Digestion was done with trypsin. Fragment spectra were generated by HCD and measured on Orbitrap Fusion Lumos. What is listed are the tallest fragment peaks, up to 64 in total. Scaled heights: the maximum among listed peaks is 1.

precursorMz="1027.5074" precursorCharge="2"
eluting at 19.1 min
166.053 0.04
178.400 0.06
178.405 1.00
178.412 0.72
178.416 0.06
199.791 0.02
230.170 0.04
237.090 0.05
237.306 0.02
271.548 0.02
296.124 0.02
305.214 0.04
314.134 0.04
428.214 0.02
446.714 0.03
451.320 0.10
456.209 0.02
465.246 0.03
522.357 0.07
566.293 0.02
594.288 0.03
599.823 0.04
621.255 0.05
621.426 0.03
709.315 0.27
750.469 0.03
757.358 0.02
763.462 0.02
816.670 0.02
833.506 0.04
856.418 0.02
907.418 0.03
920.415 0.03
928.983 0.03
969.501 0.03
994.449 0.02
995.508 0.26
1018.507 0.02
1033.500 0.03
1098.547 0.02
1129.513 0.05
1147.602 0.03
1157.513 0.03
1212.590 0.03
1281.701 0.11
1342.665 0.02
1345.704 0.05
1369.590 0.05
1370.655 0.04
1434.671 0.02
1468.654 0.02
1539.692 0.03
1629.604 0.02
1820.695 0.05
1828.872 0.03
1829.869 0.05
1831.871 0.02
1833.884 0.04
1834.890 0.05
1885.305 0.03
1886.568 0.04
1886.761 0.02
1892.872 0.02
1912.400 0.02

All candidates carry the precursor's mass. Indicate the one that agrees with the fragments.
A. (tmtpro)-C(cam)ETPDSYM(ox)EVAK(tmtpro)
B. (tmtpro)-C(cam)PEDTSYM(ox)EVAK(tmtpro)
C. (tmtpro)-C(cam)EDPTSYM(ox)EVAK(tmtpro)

Option C: (tmtpro)-C(cam)EDPTSYM(ox)EVAK(tmtpro).

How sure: very high, 99%
Labelled peaks: b3 (709.315), precursor-CH4SO++ (995.508), y9-CH4SO (1281.701), y1 (451.320), y2 (522.357), y9 (1345.704), b9-CH4SO (1369.590), a7 (1129.513), y5-CH4SO (833.506), intact tag (305.214), b11-CH4SO (1539.692), y7 (1147.602), y4 (750.469), b5 (907.418), b2 (594.288), y3 (621.426), b7 (1157.513), b1 (465.246), b10-CH4SO (1468.654), precursor-H2O++ (1018.507), b6 (994.449), a2 (566.293)